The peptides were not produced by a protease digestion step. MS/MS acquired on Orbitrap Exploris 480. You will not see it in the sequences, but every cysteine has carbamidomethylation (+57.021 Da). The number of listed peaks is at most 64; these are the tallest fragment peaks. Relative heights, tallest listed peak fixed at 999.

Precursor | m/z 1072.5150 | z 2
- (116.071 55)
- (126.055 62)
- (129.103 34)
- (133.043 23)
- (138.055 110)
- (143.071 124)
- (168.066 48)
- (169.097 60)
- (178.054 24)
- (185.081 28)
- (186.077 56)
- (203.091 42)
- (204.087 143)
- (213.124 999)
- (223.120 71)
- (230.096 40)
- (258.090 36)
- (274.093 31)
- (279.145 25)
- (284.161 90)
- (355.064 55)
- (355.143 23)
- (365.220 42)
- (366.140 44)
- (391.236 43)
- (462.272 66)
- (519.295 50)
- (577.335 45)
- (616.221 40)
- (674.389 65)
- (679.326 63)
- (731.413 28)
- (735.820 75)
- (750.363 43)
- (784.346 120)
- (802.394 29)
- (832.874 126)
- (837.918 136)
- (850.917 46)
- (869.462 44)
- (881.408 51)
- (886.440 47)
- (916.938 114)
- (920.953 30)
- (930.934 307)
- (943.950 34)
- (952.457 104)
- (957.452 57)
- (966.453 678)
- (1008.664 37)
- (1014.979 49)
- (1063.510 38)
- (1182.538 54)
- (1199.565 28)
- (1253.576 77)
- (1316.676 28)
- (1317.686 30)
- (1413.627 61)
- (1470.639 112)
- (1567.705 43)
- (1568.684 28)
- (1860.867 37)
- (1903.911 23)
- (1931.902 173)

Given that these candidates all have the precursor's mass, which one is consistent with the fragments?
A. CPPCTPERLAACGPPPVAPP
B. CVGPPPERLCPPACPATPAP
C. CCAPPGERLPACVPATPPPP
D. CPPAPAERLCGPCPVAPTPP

A

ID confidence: almost certain, 99%
Fragment ions: 116.07 y1; 133.04 a1; 169.10 int. AP; 213.12 y2; 230.10 a2; 258.09 b2; 284.16 y3; 355.14 b3; 365.22 y4-H2O; 391.24 int. PPPV; 462.27 int. PPPVA; 577.34 y6; 616.22 b5; 674.39 y7; 731.41 y8; 735.82 b13^2; 784.35 b14^2; 832.87 b15^2; 881.41 b16^2; 886.44 y17-H2O^2; 930.93 b17^2; 957.45 b18-H2O^2; 966.45 b18^2; 1014.98 b19^2; 1063.51 precursor-H2O^2; 1182.54 b10; 1253.58 b11; 1413.63 b12; 1470.64 b13; 1567.71 b14; 1860.87 b17; 1903.91 a18; 1931.90 b18